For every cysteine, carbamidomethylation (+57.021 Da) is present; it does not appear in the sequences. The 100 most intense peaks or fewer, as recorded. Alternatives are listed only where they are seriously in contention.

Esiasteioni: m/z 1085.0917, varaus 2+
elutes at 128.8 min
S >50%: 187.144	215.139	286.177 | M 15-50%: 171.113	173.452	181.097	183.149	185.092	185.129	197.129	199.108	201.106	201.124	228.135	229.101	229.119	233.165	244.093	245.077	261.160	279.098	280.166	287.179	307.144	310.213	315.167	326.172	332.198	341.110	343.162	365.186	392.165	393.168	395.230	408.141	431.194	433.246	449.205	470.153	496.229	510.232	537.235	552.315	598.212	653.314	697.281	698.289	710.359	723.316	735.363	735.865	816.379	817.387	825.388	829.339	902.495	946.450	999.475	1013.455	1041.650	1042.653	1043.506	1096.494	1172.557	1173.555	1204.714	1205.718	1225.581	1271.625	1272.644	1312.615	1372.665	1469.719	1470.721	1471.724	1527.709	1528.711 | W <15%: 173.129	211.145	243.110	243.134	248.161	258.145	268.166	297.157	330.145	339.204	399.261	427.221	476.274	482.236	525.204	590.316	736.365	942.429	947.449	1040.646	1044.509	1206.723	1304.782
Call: MLKLTLPTVENLYEEFTK
Match confidence: 75%
Not ruled out: anything else - 25%
Measured neutral mass: 2168.169 Da
Peak identities:
248.161 → y2+
395.230 → y3+
653.314 → y5+
816.379 → y6+
1043.506 → y8+
1172.557 → y9+
1271.625 → y10+
1372.665 → y11+
1469.719 → y12+
735.363 → y12++
735.865 → y12++ isotope
736.365 → y12++ 2nd isotope
817.387 → y6+ isotope
1044.509 → y8+ isotope
1173.555 → y9+ isotope
1470.721 → y12+ isotope
1471.724 → y12+ 2nd isotope

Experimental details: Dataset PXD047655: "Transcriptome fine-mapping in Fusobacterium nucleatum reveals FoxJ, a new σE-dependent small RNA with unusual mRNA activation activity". In terms of species, the sample is from Fusobacterium nucleatum subsp. nucleatum ATCC 23726. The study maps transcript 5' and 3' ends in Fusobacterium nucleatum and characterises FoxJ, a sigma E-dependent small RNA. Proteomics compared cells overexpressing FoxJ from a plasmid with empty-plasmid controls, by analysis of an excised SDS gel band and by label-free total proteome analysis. Conditions of this sample: strain: ATCC 23726; material: cells; genome: NZ_CP028109.1. The protease here was trypsin. The measurements used Orbitrap Fusion as the mass spectrometer and HCD for fragmentation.